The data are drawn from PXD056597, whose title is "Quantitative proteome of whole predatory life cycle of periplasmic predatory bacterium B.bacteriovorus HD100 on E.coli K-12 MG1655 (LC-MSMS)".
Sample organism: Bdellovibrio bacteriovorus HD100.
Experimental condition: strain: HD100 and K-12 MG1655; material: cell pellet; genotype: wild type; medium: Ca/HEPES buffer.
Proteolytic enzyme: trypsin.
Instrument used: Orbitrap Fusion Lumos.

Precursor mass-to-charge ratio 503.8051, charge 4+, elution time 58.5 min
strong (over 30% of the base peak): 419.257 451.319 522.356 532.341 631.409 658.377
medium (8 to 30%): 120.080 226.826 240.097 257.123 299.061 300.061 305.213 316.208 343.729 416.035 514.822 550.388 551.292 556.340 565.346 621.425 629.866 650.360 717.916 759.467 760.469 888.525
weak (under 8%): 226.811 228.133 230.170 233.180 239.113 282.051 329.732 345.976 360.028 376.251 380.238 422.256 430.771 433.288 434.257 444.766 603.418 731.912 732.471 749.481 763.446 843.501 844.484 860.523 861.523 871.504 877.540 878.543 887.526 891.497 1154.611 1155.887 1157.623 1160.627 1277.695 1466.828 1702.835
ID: [TMTpro]-AK[TMTpro]GYTEGFVK[TMTpro]
Match confidence: confident
Monoisotopic mass: 2011.1924 Da; Mass error: -0.5 ppm; Matched intensity: 26%; Backbone bonds with an ion: 8 of 9; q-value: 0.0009; Neutral mass: 2011.191 Da; Residues the ladder does not order: K2-G3
Peak assignments: imm(F) at 120.080, tag ion at 305.213, b1 at 376.251, b3++ at 433.288, y1 at 451.319, b4++ at 514.822, y2 at 550.388, b5-H2O++ at 556.340, b5++ at 565.346, b6++ at 629.866, b7++ at 658.377, b8++ at 731.912
Further peaks fit a co-eluting peptide: [TMTpro]-NLVQQVAK[TMTpro]/3 at m/z 503.32, with y2 at 522.356, b2 at 532.341, y3 at 621.425, b3 at 631.409, y4 at 749.481, b4 at 759.467, y5 at 877.540, b5 at 887.526